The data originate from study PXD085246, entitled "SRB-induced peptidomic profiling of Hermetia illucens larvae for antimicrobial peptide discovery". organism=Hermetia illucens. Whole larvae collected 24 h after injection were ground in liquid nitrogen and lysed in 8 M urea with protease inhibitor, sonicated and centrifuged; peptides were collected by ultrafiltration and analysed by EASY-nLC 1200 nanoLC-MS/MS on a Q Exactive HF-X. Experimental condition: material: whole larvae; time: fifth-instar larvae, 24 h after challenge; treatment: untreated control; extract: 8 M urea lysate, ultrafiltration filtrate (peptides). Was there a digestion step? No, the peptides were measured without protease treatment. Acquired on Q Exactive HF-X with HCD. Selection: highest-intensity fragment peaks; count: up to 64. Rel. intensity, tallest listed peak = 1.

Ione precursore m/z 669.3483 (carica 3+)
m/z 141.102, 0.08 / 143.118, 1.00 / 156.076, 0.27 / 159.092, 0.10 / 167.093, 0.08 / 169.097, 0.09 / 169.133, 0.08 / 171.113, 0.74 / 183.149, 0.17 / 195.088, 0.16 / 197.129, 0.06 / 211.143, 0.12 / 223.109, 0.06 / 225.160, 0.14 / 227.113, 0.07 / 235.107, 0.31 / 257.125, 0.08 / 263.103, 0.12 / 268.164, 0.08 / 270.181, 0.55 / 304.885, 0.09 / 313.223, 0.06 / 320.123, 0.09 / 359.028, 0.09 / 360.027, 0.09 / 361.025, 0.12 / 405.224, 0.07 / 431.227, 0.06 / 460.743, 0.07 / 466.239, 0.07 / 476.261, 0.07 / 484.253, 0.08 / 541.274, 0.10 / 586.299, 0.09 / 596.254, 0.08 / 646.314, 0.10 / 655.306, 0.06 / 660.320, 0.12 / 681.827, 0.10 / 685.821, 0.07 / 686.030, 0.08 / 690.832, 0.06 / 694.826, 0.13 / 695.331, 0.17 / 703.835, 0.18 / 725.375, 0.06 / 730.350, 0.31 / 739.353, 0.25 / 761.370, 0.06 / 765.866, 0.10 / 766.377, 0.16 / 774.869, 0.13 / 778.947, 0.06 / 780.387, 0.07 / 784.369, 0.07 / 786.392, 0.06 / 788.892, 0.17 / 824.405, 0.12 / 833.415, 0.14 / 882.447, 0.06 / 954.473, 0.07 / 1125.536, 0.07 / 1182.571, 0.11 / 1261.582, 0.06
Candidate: GLVAPLGHGYSGLGWGHSGLA
Certainty: probable
Other possibilities: nothing close
Chemical formula: C92H136N26O25 | Error: +3.0 ppm | Share of listed intensity explained: 39% | Cleavages seen: 8 of 20 | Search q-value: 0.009 | Precursor neutral mass: 2005.023 Da | Order taken from the database: G1-L2, P5-H8, G9-S11, G12-L13, G14-W15, H17-A21
Fragment assignments:
143.118,a2
159.092,imm W
171.113,b2
268.164,int VAP
270.181,b3
405.224,int PLGH
466.239,y5-H2O
484.253,y5
541.274,y6
690.832,y14-H2O++
766.377,y8-H2O
784.369,y8
824.405,y17-H2O++
833.415,y17++
954.473,y10
1261.582,y13